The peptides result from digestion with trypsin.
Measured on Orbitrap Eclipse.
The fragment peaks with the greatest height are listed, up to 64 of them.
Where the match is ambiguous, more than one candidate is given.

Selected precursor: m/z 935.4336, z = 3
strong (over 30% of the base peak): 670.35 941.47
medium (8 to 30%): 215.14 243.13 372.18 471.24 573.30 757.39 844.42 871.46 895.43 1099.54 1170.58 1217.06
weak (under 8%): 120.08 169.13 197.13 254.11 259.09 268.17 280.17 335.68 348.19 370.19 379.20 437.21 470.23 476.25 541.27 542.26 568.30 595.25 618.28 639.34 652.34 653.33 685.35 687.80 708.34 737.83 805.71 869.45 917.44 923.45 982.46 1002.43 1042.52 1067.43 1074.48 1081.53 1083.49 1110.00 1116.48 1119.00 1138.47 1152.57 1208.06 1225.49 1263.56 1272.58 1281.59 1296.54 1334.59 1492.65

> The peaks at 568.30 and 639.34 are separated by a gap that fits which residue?
The gap amounts to 71.04; the matching residue is alanine (A) at residue mass 71.04.

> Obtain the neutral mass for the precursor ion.
2803.279 Da. Working: subtract the proton mass 1.00728 from the m/z, then multiply by 3.

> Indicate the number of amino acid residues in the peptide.
Its length is 28 residues.

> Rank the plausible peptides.
IEEPVASDSKSDDNFAGTPSSPPGANSK - very strong

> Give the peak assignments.
immonium F at 120.08; internal PV-CO at 169.13; internal PV at 197.13; a2+ at 215.14; b2+ at 243.13; internal EE at 259.09; internal PVA at 268.17; y7++ at 335.68; y3+ at 348.19; y8-H2O++ at 370.19; b3+ at 372.18; y8++ at 379.20; internal PVASD at 470.23; y10++ at 471.24; y5+ at 476.25; y12-H2O++ at 541.27; b5+ at 568.30; y6+ at 573.30; b6+ at 639.34; y7-H2O+ at 652.34; y7-NH3+ at 653.33; y7+ at 670.35; y8+ at 757.39; y9+ at 844.42; y10+ at 941.47; y20++ at 982.46; y11+ at 1042.52; y22-H2O++ at 1074.48; y12-H2O+ at 1081.53; y22++ at 1083.49; y12+ at 1099.54; y23-H2O++ at 1110.00; y23++ at 1119.00; y13-H2O+ at 1152.57; y13+ at 1170.58; y25-H2O++ at 1208.06; y25++ at 1217.06; y26-H2O++ at 1272.58; y26++ at 1281.59

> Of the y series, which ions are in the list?
y3, y5, y6, y7, y8, y9, y10, y11, y12, y13, y20, y22, y23, y25 and y26.

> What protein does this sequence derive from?
Uncharacterized protein (KIW84_051591, A0A9D4WMH7, Pisum sativum), residues 531 to 558.